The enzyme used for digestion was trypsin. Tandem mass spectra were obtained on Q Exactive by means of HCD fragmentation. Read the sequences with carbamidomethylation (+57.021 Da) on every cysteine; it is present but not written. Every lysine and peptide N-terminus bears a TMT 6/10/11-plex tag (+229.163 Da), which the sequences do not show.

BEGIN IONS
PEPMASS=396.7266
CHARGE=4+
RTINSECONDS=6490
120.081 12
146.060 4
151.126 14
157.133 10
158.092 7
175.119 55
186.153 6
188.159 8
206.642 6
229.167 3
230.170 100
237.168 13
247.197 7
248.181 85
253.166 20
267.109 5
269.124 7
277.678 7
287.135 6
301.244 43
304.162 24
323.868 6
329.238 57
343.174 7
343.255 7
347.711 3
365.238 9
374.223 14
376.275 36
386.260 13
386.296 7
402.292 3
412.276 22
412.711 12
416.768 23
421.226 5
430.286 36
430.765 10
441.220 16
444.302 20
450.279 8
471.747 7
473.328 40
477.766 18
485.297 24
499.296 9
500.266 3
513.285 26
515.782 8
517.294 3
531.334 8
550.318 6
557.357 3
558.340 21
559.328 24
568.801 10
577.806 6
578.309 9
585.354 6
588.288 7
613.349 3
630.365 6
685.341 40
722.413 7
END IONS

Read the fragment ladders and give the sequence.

The 4+ precursor at m/z 396.7266 corresponds to a neutral mass of 1582.877 Da.

Beginning at water plus a proton (19.018), read the y ions from the C-terminus:
y1 175.119: +156.101 = R
y2 304.162: +129.043 = E
y3 441.220: +137.058 = H
y4 588.288: +147.068 = F
y5 685.341: +97.053 = P
Subtract the last y ion from the whole peptide (MH+): 898.54 = a gap, left open

b ions: N-terminus first, starting mass one proton (1.007):
b1 329.238: +328.231 = V with the terminal +229.16
b2 430.286: +101.048 = T
b3 559.328: +129.042 = E
b4 630.365: +71.037 = A

Across the two ladders, b 630.365 to the complement of y 685.341: 269.19 = a gap that may be L/I + R (this step gives no order)

So far the sequence reads VTEA[gap 269.19]PFHER, with masses in place of the unread parts.

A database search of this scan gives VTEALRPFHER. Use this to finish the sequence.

269.19: LR, 269.185 by calculation
The whole peptide comes to 1582.878 Da, against 1582.877 measured.

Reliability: 99%
Fragment assignments: 175.119 y1 +R | 304.162 y2 +E | 441.220 y3 +H | 588.288 y4 +F | 685.341 y5 +P | 343.174 y5(2+) | 421.226 y6(2+) +R | 477.766 y7(2+) +L | 513.285 y8(2+) +A | 577.806 y9(2+) +E | 329.238 b1 +V | 430.286 b2 +T | 559.328 b3 +E | 630.365 b4 +A | 450.279 b6(2+) +LR | 158.092 y1-17 | 287.135 y2-17 | 412.711 y6-17(2+) | 568.801 y9-18(2+) | 412.276 b2-18 | 301.244 a1 | 402.292 a2 | 531.334 a3 | 267.109 int(HE) | 120.081 immonium F | 230.170 tag ion